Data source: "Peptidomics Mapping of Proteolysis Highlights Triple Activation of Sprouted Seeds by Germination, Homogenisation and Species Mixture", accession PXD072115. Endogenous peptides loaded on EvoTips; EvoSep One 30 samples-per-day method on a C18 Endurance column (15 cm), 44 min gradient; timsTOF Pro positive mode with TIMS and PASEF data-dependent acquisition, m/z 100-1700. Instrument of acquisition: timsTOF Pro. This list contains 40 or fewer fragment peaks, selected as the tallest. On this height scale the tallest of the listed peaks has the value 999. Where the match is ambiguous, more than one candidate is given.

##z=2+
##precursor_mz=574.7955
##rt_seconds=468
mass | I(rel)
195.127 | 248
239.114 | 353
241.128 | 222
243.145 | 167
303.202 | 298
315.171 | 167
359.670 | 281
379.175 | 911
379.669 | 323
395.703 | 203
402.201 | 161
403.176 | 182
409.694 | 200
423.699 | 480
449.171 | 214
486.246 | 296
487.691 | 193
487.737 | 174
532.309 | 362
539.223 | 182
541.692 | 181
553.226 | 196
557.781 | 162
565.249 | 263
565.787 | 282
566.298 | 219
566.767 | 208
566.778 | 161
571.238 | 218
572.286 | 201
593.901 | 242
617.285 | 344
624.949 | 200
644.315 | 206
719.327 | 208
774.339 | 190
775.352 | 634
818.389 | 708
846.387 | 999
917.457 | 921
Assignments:
303.202  y3
532.309  y6
486.246  b6
617.285  b7
359.670  b8^2
775.352  b9
846.387  b10
423.699  b10^2
241.128  b2-NH3
379.175  b9-H2O^2
379.669  b9-NH3^2
565.787  p-H2O^2
Rank 1: TRGGGGMTGAVGK
Estimated probability: 85%
Molecular formula: C45H81N17O16S; Error: -0.3 ppm; Intensity explained: 44%; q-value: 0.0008; Termini: one end was not made by the enzyme; Residues whose order the peaks leave open: T1-G6, V11-K13